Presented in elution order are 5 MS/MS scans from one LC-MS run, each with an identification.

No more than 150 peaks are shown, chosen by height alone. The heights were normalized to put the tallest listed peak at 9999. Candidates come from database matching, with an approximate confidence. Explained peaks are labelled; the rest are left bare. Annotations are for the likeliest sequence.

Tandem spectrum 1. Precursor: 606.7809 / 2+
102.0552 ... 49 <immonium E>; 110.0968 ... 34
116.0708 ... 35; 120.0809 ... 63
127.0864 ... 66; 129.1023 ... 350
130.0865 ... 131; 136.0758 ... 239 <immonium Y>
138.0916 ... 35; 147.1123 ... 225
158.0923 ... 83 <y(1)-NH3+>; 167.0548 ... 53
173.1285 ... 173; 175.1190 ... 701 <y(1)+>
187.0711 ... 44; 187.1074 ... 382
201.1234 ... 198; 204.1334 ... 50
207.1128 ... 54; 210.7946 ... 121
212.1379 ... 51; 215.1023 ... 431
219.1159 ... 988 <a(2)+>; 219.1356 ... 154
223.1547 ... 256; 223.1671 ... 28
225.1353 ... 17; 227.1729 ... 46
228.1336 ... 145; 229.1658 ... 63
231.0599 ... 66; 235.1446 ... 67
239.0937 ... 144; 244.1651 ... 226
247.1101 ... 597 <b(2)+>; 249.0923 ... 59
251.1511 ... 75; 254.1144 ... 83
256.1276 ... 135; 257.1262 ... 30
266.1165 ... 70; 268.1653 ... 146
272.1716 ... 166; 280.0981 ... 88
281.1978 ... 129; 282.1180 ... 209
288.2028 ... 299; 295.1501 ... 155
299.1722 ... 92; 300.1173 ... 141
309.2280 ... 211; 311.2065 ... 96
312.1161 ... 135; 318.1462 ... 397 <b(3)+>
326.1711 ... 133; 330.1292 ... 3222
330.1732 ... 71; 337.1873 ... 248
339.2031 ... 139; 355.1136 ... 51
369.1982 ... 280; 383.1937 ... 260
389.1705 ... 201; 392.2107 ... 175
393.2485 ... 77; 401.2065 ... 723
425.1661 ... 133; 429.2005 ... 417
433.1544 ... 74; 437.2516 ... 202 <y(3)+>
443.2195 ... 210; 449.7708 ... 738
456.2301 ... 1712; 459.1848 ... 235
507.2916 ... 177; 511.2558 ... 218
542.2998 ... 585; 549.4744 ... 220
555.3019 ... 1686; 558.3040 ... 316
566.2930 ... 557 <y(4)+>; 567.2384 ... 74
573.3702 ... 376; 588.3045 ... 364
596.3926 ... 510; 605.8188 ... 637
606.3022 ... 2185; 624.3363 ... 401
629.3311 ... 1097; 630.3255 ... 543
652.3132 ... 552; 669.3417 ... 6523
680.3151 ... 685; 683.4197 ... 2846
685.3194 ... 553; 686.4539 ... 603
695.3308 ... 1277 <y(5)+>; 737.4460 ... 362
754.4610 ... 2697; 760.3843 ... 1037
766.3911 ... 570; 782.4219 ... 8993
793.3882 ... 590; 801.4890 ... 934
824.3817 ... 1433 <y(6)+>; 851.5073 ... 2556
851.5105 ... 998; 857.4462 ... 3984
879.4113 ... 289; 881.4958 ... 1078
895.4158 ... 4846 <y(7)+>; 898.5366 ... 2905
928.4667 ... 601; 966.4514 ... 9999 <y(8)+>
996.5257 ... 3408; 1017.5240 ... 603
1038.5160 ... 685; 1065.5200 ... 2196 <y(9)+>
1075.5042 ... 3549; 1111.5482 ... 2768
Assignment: M[Oxidation]VAAEEEYVR (99%)
Intensity explained: 24%
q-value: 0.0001
Looks chimeric with: VDDVINVSGHR (2+, m/z 605.81): b(2)+ 215.1023, b(3)+ 330.1292, y(3)+ 369.1982, b(4)+ 429.2005, y(4)+ 456.2301, y(5)+ 555.3019, y(6)+ 669.3417, y(7)+ 782.4219, y(8)+ 881.4958, y(9)+ 996.5257, y(10)+ 1111.5482

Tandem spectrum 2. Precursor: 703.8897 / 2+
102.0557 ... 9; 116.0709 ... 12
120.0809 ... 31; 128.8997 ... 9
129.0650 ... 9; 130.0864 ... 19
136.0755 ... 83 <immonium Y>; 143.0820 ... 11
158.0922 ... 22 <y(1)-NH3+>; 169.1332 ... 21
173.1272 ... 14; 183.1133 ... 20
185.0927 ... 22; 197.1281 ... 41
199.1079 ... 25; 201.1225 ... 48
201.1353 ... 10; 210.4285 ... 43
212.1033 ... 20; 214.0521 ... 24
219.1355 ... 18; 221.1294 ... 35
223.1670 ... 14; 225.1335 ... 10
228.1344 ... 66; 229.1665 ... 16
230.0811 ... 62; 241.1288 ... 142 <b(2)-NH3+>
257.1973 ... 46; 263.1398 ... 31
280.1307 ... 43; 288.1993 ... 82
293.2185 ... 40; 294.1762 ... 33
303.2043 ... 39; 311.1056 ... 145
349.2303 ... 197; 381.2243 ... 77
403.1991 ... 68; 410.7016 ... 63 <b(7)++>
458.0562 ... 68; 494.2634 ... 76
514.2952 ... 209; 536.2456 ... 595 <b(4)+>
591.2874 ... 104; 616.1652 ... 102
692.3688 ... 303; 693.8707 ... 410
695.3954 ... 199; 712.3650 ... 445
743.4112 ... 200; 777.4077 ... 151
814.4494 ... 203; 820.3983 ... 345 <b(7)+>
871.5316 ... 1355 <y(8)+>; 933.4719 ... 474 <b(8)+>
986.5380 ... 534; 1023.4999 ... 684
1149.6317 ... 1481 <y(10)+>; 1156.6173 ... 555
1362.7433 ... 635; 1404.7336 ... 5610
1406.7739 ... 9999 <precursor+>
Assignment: TRYDGINLVTVR (90%)
Intensity explained: 55%
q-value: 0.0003

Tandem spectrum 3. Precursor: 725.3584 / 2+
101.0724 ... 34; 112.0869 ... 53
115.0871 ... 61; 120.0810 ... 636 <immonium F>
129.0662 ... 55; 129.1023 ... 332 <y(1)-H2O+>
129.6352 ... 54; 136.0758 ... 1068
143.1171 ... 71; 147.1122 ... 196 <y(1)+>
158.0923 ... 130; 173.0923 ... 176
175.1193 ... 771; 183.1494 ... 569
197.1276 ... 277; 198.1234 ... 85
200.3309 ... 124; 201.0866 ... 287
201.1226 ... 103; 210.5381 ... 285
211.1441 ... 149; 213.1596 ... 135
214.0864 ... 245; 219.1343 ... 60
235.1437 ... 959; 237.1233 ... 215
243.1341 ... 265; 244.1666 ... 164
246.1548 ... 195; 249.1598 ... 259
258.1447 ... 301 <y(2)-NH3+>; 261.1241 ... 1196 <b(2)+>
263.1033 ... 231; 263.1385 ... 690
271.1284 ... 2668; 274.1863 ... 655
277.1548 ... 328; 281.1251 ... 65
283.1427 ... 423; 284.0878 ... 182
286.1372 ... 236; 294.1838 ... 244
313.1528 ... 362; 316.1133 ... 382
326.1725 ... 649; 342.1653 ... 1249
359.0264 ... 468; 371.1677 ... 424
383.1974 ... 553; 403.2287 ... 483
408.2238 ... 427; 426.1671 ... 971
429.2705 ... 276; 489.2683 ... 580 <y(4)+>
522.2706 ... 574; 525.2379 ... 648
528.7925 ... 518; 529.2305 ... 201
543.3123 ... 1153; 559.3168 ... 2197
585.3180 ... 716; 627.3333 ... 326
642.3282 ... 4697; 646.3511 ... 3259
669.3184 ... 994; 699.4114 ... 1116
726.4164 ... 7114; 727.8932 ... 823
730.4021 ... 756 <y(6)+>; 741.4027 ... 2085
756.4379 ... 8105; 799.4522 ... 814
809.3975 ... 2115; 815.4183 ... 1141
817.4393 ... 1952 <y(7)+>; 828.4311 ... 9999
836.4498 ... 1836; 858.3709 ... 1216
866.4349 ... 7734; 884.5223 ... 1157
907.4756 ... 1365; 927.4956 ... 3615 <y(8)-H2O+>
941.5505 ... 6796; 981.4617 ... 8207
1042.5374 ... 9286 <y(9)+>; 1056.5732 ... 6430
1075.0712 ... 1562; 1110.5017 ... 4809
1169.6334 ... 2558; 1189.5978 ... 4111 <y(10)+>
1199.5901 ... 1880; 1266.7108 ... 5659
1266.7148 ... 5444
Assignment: [Acetyl]-AFM[Oxidation]PQSIQDVQK (90%)
Intensity explained: 16%
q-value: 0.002

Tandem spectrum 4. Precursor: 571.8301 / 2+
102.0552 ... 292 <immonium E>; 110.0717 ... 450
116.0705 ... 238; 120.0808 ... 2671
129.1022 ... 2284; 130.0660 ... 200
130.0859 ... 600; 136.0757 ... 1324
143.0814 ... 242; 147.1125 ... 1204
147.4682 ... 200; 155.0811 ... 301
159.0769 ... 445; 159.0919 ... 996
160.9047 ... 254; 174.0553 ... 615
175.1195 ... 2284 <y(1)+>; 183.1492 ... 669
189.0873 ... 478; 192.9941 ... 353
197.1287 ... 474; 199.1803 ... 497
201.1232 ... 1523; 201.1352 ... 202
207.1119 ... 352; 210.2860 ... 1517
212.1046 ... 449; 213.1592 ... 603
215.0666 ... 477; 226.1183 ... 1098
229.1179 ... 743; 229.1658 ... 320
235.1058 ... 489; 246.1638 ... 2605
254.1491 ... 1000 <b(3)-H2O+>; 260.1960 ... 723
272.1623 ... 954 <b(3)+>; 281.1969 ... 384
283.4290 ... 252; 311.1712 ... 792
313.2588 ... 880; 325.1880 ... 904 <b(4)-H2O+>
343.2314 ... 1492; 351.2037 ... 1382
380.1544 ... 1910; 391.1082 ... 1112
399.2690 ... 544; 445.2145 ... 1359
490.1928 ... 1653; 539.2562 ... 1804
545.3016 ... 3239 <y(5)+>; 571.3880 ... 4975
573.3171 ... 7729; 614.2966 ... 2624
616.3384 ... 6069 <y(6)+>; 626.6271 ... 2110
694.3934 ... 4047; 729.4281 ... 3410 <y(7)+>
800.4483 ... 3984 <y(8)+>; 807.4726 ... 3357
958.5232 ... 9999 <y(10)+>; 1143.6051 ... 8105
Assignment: ALSAALAGLEAR (99%)
Intensity explained: 31%
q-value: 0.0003

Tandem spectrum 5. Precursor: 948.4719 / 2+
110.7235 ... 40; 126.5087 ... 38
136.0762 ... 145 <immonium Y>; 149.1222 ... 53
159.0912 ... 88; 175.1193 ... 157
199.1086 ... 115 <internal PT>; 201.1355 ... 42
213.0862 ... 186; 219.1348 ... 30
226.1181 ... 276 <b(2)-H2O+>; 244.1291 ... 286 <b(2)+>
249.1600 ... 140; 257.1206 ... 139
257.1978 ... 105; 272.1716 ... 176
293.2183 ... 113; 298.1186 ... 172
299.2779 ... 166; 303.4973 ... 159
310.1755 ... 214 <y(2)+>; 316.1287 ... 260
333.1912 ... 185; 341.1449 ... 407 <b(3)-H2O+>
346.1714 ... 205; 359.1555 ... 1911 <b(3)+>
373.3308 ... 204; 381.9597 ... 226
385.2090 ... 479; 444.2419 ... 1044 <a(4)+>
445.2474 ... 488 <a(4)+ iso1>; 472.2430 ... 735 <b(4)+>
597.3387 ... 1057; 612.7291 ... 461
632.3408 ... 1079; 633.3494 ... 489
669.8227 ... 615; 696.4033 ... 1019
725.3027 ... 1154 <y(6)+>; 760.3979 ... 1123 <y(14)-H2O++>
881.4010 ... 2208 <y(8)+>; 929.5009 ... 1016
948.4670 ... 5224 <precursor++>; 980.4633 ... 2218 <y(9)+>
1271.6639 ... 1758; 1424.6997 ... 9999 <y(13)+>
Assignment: DKDIPTFVVGVNEGDYK (90%)
Intensity explained: 72%
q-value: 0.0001

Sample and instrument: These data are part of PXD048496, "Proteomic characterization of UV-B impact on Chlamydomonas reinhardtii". Taxonomy: Chlamydomonas reinhardtii. Experimental condition: material: cells, membrane-enriched pellet; treatment: control (UV-B blocked); time: 16 h; medium: High Salt Medium. The peptides come from proteins digested with trypsin. Recorded on Q Exactive HF.